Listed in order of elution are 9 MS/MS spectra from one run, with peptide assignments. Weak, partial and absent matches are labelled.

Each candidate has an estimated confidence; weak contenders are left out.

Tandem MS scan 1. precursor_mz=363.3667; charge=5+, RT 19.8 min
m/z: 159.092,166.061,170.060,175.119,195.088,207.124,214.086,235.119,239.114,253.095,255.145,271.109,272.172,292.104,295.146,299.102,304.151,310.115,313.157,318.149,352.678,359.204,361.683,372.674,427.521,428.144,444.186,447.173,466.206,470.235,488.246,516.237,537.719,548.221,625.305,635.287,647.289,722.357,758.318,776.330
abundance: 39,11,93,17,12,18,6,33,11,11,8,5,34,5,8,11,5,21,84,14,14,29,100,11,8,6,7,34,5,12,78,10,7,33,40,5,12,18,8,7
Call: WQ[+0.9840]EVTHGHDPHESPR
Chance of being right: 98%
Mods: deamidation on Q2
Matched intensity: 74%
Bond coverage: 8 of 14
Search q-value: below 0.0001
Identified fragments: imm W (159.092); y1 (175.119); int HG (195.088); int PH-28 (207.124); int PH (235.119); int TH (239.114); int HD (253.095); y2-17 (255.145); y2 (272.172); b2-17 (299.102); y5-18(2+) (304.151); int GHD (310.115); y5(2+) (313.157); y6-18(2+) (352.678); y3 (359.204); y6(2+) (361.683); b3-17 (428.144); int HGHD (447.173); y4-18 (470.235); y4 (488.246); y9(2+) (516.237); b9-17(2+) (537.719); y5 (625.305); y11(2+) (635.287); y6 (722.357)

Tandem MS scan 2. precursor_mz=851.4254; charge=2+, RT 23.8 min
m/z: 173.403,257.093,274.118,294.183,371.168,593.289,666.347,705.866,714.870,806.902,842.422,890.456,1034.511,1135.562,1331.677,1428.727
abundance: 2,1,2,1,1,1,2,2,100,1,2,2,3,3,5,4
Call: AW[+15.9949]PPVTGSPTVSGGASSK
Chance of being right: 40%
Identified fragments: b2 (274.118); int PPV (294.183); b3 (371.168); y7 (593.289); y15(2+) (666.347); y16-18(2+) (705.866); y16(2+) (714.870); y17-18(2+) (806.902); precursor-18(2+) (842.422); y10 (890.456); y12 (1034.511); y13 (1135.562); y15 (1331.677); y16 (1428.727)

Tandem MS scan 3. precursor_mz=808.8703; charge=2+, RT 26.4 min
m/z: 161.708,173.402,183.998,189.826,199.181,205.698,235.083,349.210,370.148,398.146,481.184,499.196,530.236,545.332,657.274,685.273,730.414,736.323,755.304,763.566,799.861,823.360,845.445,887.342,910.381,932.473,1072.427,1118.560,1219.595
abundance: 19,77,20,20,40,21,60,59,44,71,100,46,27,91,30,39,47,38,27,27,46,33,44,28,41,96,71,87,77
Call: HN[-17.0265]YTWSDGQPVTTK
Chance of being right: 75%
Identified fragments: b2 (235.083); y3 (349.210); a3 (370.148); b3 (398.146); b4-18 (481.184); b4 (499.196); y5 (545.332); b5 (685.273); y7 (730.414); precursor-18(2+) (799.861); y8 (845.445); b7 (887.342); y9 (932.473); b9 (1072.427); y10 (1118.560); y11 (1219.595)

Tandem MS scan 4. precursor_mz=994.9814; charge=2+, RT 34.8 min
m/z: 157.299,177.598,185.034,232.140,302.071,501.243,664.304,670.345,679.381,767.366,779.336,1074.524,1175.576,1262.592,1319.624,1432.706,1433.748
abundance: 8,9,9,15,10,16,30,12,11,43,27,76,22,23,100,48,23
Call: AN[+0.9840]ELQLGSTPVVDYGPN[+0.9840]GR
Chance of being right: 70%
Alternatives: ANELQ[+0.9840]LGSTPVVDYGPN[+0.9840]GR [25%]
Identified fragments (best match): y2 (232.140); y5 (501.243); y6 (664.304); b6 (670.345); y7 (779.336); y10 (1074.524); y11 (1175.576); y12 (1262.592); y13 (1319.624); y14 (1432.706)

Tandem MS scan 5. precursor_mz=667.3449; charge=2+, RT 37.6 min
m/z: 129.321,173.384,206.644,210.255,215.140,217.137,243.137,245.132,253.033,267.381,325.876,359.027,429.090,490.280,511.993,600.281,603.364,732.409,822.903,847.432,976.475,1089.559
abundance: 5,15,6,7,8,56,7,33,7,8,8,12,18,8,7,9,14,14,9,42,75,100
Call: MIIEDEILW[+15.9949]R
Chance of being right: 70%
Identified fragments: int IE-28 (215.140); a2 (217.137); int IE (243.137); b2 (245.132); y3 (490.280); y4 (603.364); y5 (732.409); y6 (847.432); y7 (976.475); y8 (1089.559)

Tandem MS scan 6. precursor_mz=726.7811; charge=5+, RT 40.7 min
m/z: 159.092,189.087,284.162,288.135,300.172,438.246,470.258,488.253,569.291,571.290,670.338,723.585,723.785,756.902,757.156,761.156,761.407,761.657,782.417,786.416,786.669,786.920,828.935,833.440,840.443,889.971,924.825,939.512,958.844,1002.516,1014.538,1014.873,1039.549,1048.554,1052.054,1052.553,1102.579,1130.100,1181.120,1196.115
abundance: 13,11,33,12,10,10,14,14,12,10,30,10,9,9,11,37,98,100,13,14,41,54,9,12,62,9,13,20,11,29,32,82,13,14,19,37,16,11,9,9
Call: STIWTPATPLHYALATGGLREQ[+0.9840]PEVVGITMGPHK
Chance of being right: 70%
Identified fragments: imm W (159.092); b2 (189.087); b3-18 (284.162); y4 (438.246); y9(2+) (470.258); b4 (488.253); y5 (569.291); b5-18 (571.290); y6 (670.338); y8 (840.443); y26(3+) (924.825); y9 (939.512); y29(3+) (1014.538); y29(3+)+i (1014.873); y20(2+) (1039.549)

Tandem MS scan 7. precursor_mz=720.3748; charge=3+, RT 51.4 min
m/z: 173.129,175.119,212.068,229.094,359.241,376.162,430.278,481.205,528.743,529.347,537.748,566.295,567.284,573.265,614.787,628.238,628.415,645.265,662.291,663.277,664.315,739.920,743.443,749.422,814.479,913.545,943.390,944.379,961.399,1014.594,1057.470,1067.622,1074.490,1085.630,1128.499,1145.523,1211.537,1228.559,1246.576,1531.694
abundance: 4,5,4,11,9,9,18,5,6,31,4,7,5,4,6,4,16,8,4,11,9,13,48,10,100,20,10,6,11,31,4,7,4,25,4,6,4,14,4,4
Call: NNFGTQPN[+0.9840]SLATVADVVAALR
Chance of being right: 55%
Alternatives: NNFGTQ[+0.9840]PNSLATVADVVAALR [35%]
Identified fragments (best match): y1 (175.119); b2-17 (212.068); b2 (229.094); y3 (359.241); b3 (376.162); y4 (430.278); y5 (529.347); y6 (628.415); b6-17 (645.265); b6 (662.291); y7 (743.443); y15(2+) (749.422); y8 (814.479); y9 (913.545); b9-18 (943.390); b9-17 (944.379); b9 (961.399); y10 (1014.594); b10-17 (1057.470); y11-18 (1067.622); b10 (1074.490); y11 (1085.630); b11-17 (1128.499); b11 (1145.523); b12-18 (1228.559); b12 (1246.576); b15 (1531.694)

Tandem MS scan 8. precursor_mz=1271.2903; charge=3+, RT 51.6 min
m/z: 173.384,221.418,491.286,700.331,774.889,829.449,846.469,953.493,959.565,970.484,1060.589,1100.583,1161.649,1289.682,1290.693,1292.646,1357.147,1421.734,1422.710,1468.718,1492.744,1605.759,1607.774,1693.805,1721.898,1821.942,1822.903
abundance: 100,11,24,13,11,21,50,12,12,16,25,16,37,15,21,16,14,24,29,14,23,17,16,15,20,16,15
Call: SLSVNTNISAIEAYNNLNATN[+0.9840]NAMQ[+0.9840]TTINQLSSGLK
Chance of being right: 25%
Alternatives: SLSVNTNISAIEAYNNLNATNN[+0.9840]AMQ[+0.9840]TTINQLSSGLK [15%]; SLSVNTNISAIEAYN[+0.9840]NLNATNNAMQ[+0.9840]TTINQLSSGLK [10%]; SLSVNTNISAIEAYNN[+0.9840]LNATNNAMQ[+0.9840]TTINQLSSGLK [10%]
Identified fragments (best match): y5 (491.286); b8 (829.449); y8 (846.469); y9 (959.565); b10-17 (970.484); y10 (1060.589); b11 (1100.583); y11 (1161.649); y12 (1290.693); y13 (1421.734); y14 (1492.744); y30(2+) (1605.759); y17 (1822.903)

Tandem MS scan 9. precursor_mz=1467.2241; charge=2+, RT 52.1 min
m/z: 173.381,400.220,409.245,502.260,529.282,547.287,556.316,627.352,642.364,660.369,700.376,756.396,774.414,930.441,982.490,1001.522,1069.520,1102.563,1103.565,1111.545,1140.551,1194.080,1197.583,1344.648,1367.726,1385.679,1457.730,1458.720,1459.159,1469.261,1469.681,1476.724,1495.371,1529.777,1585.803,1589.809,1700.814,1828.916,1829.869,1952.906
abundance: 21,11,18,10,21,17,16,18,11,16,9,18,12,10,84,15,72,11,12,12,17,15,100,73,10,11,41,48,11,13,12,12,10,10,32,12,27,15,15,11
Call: TLNAFLGGLW[+31.9898]QDGALFGASPEEAFYVK
Chance of being right: 85%
Mods: dioxidation on W10
Matched intensity: 77%
Bond coverage: 16 of 26
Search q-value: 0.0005
Identified fragments: b4 (400.220); y3 (409.245); b5-18 (529.282); b5 (547.287); y4 (556.316); y5 (627.352); b6-18 (642.364); b6 (660.369); b7-17 (700.376); y6 (756.396); b8 (774.414); y8 (982.490); y9 (1069.520); y10 (1140.551); y22(2+) (1194.080); y11 (1197.583); y12 (1344.648); y13 (1457.730); precursor-17(2+) (1458.720); b14 (1476.724); y15 (1585.803); b15 (1589.809); y16 (1700.814)

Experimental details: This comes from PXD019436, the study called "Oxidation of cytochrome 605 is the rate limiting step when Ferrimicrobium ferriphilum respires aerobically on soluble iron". The specimen is from Ferrimicrobium acidiphilum DSM 19497. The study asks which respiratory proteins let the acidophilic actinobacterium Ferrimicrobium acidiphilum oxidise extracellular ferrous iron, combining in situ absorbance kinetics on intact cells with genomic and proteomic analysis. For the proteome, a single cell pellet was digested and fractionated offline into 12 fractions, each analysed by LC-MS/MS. Sample conditions: strain: DSM 19497; material: cells. Protease: trypsin. Instrument: Orbitrap Fusion (fragmentation by HCD).